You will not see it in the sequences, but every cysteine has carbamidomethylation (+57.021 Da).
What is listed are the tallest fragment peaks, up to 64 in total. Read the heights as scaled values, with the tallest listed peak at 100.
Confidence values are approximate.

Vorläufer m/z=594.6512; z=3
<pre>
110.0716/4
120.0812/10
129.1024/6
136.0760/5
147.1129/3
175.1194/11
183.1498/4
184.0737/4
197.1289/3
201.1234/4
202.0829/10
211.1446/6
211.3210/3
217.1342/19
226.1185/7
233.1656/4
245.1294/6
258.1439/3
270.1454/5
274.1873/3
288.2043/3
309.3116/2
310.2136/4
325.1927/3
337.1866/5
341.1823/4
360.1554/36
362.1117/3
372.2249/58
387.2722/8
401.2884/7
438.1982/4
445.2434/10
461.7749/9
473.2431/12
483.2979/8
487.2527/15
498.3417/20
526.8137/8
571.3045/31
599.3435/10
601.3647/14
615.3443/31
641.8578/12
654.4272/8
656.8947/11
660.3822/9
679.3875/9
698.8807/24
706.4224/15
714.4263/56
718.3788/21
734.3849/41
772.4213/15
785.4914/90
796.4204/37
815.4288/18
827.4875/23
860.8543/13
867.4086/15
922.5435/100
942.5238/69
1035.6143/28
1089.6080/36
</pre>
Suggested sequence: SNLANSCLHAIAELLR (99%)
Elemental formula: C75H128N24O24S | Mass error: +3.6 ppm | Matched intensity: 34% | Protein match: Sec23/Sec24 helical domain-containing protein (BN1205_067577, V4YX08) | Residues: 866-881
Annotation: 110.0716 -> imm H; 175.1194 -> y1+; 184.0737 -> b2-H2O+; 202.0829 -> b2+; 288.2043 -> y2+; 362.1117 -> NSC internal; 401.2884 -> y3+; 461.7749 -> y8++; 601.3647 -> y5+; 641.8578 -> y11++; 698.8807 -> y12++; 734.3849 -> y13++; 785.4914 -> y7+; 922.5435 -> y8+; 1035.6143 -> y9+

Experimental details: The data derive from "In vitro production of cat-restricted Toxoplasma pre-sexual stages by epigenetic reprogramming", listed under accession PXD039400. The study's record names Homo sapiens and Toxoplasma gondii RH. Sample details: strain: RH AP2XII-1 mAID / AP2XI-2 mAID; material: infected human foreskin fibroblast cells; genotype: AP2XII-1 and AP2XI-2 conditional double knockdown (auxin-inducible degron); treatment: indole-3-acetic acid (AP2 depletion); time: 48 h; medium: DMEM with 10% fetal bovine serum. Digestion protease: trypsin. These spectra were measured on Q Exactive HF.